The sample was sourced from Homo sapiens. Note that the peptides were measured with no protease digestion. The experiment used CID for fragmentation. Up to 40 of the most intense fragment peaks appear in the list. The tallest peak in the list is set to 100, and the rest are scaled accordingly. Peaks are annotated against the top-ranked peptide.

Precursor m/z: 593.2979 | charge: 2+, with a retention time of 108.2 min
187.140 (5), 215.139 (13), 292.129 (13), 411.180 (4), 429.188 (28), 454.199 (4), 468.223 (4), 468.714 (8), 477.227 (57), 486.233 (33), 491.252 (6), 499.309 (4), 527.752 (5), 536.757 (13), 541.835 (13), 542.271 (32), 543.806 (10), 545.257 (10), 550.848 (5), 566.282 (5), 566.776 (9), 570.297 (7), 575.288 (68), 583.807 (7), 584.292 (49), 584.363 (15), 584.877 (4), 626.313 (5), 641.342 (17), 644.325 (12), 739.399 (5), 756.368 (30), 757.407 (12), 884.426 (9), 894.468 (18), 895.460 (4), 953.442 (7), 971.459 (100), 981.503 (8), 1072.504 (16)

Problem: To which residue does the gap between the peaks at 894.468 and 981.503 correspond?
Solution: A residue mass of 87.032, that of serine (S), matches the observed gap of 87.035.

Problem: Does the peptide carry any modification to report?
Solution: No modification to report.

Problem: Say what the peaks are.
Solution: y2 at 292.129; y3 at 429.188; y4 at 542.271; y5 at 641.342; y6 at 756.368; y7 at 884.426; y8 at 971.459; y8++ at 486.233; y9 at 1072.504; y9++ at 536.757; b2 at 215.139; b5 at 545.257; b6 at 644.325; b7 at 757.407; b8 at 894.468; b9 at 981.503; b9++ at 491.252; y3-H2O at 411.180; y8-H2O at 953.442; y8-H2O++ at 477.227; y9-H2O++ at 527.752; b6-H2O at 626.313; b7-H2O at 739.399; parent-H2O++ at 584.292

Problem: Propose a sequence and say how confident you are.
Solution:
- ITSQDVLHSW (confident)